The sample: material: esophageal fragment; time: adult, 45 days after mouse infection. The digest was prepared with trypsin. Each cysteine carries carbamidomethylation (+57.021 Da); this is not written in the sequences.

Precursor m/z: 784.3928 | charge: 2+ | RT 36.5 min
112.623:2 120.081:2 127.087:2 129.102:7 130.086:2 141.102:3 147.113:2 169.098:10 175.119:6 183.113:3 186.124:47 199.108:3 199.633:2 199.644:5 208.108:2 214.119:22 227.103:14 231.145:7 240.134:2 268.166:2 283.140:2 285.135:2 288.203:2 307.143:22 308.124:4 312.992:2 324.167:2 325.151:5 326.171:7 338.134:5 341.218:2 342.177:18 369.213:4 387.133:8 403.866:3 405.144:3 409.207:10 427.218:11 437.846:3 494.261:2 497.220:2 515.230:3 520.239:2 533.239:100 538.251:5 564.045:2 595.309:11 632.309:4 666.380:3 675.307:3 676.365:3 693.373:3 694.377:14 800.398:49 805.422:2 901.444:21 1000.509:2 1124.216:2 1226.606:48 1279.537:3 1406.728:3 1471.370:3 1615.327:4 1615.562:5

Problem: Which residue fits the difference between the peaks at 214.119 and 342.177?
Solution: It works out to 128.058, which fits glutamine (Q) (residue mass 128.059).

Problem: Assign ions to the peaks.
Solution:
147.113	y1 +K
307.143	y2 +C
533.239	y4 +PE
632.309	y5 +V
800.398	y7 +PA
901.444	y8 +T
1000.509	y9 +V
1226.606	y11 +PE
214.119	b2 +NV
342.177	b3 +Q
129.102	y1-H2O
130.086	y1-NH3
515.230	y4-H2O
324.167	b3-H2O
325.151	b3-NH3
186.124	a2
141.102	int PA-CO
169.098	int PA
199.108	int TP
227.103	int PE
268.166	int PAV
326.171	int PEV
369.213	int VTPA
387.133	int PEC
427.218	int PEVT
494.261	int PAVPE
595.309	int PEVTPA

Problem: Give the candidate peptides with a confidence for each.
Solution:
1) NVQPEVTPAVPECK (prob. 99%)

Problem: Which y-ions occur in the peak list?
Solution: y1, y2, y4, y5, y7, y8, y9 and y11.

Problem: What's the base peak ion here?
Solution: Ion y4 is the peak at m/z 533.239: the last 4 residues (PECK), charge 1+.

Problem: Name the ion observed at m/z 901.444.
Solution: The peak at m/z 901.444 belongs to y8, i.e. the last 8 residues (TPAVPECK), charge 1+.